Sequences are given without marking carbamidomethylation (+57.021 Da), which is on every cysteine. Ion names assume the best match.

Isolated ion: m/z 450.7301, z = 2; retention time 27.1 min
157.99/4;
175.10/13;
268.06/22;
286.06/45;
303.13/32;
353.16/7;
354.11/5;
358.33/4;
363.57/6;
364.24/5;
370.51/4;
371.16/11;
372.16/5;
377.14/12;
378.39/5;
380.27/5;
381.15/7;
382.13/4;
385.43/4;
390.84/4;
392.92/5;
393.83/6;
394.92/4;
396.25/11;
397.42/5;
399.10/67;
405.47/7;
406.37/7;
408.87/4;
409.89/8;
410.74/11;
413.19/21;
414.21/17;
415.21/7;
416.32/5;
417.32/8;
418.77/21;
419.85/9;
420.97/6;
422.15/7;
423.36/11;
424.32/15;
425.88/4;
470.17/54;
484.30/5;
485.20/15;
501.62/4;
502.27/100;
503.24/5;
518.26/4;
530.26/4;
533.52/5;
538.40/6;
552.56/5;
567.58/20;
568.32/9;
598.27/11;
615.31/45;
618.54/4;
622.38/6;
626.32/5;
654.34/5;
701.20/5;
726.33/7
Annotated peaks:
y_1 +R	175.10
y_2 +Q	303.13
y_4 +AQ	502.27
y_5 +L	615.31
b_1 +[Formyl]-E	157.99
b_2 +Q	286.06
b_3 +L	399.10
b_4 +A	470.17
b_5 +Q	598.27
y_3-H2O	413.19
y_4-NH3	485.20
b_2-H2O	268.06
b_3-H2O	381.15
a_3	371.16
y_4+i	503.24
Peptide call: [Formyl]-EQLAQQR (0.90)
PTMs: formylation on the N-terminus; Chemical formula: C36H61N13O14; Calculated monoisotopic mass: 899.4461 Da; Precursor mass error: -0.5 ppm; Matched intensity: 57%; Cleavages seen: 6 of 6; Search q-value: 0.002; Observed mass: 899.446 Da; Residues the ladder does not order: none

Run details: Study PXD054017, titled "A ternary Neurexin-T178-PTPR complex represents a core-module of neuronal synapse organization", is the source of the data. Organisms in this study: Mus musculus and Rattus norvegicus. Sample conditions: material: brain membrane fraction; treatment: affinity purification with anti-NXPH1; method: Orbitrap Elite, CID top10. The peptides come from proteins digested with trypsin. Peptide fragmentation: CID. The fragment scans are low resolution (about ±0.5 m/z).